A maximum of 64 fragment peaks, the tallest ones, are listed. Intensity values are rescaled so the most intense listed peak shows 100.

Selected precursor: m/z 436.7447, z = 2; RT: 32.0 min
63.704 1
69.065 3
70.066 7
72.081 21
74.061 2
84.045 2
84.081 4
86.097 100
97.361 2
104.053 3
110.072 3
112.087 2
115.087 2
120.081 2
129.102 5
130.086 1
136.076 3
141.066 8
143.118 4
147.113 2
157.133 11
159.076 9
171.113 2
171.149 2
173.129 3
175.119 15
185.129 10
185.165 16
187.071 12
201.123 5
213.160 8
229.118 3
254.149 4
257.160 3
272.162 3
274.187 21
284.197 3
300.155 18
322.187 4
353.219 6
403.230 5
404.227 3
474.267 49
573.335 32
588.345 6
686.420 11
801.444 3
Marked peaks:
175.119 y1
274.187 y2
403.230 y3
474.267 y4
573.335 y5
686.420 y6
801.444 y7
187.071 b2
300.155 b3
257.160 y2-NH3
159.076 a2
272.162 a3
143.118 VA-CO internal
171.113 VA internal
185.165 LV-CO internal
201.123 DL-CO internal
213.160 LV internal
229.118 DL internal
284.197 LVA internal
72.081 V immonium
84.045 E-H2O immonium
86.097 L/I immonium
112.087 R-NH3 immonium
First choice: ADLVAEVR [almost certain]
PTMs: none
Theoretical neutral mass: 871.4763 Da
Error: -1.7 ppm
Share of listed intensity explained: 78%
From protein: Histidine--tRNA ligase (hisS, A1B3C5)
Location: 483-490
Organism: Paracoccus denitrificans
Order not fixed by the main ion series: none

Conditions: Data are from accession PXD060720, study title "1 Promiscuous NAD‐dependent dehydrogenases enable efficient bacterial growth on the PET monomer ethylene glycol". The sample originates from Paracoccus denitrificans SD1. Conditions of this sample: material: cells. Enzymatic digestion was performed using trypsin. Fragmentation was carried out by HCD, with Orbitrap Exploris 480 as the instrument.